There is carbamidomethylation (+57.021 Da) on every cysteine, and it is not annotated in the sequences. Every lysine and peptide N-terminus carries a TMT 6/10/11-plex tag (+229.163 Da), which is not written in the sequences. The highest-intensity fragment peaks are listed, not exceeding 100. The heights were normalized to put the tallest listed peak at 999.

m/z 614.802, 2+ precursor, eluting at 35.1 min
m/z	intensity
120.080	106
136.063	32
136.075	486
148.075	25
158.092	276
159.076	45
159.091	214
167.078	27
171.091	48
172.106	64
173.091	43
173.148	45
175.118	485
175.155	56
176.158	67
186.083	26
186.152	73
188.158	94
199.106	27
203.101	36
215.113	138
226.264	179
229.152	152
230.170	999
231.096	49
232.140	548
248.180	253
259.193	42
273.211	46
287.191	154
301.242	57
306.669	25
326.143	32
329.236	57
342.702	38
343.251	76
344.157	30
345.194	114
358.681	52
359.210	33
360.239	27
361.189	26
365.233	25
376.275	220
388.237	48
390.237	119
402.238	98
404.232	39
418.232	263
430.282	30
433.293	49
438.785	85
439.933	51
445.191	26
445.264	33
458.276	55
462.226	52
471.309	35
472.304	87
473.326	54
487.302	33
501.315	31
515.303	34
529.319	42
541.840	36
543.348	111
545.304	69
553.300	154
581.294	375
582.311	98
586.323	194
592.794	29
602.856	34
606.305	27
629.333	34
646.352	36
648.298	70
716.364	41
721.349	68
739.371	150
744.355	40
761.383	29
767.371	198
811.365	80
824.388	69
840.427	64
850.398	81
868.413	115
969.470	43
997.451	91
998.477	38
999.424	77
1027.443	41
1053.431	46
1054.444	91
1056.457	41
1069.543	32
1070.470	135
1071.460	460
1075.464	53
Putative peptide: GMYWTEGR
Assignment confidence: 99%
Could also be: none
Modifications: only the fixed ones | Share of listed intensity explained: 51% | Bonds covered: 7 of 7 | Source protein: Kinesin-like protein KIF23 (KIF23, Q02241) | Location: 767-774 | Observed mass: 1227.589 Da | Order taken from the database: none
What each peak is:
230.170 → tag ion
232.140 → y2
136.075 → Y immonium
175.118 → y1
581.294 → b3
158.092 → y1-NH3
418.232 → b2
159.091 → W immonium
767.371 → b4
287.191 → b1
553.300 → a3
739.371 → a4
215.113 → y2-NH3
390.237 → a2
868.413 → b5
997.451 → b6
850.398 → b5-H2O
811.365 → y6
648.298 → y5
840.427 → a5
462.226 → y4
969.470 → a6
259.193 → a1
344.157 → y3-NH3
361.189 → y3

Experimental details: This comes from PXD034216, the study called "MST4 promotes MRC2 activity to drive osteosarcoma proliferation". Species of origin: Homo sapiens. Sample conditions: strain: SaOS-2; material: osteosarcoma cells; tmt mix: MST4 overexpression and empty vector control, three replicates each. The proteins had been digested by trypsin. Peptides were fragmented with HCD and the spectra were recorded on Orbitrap Fusion.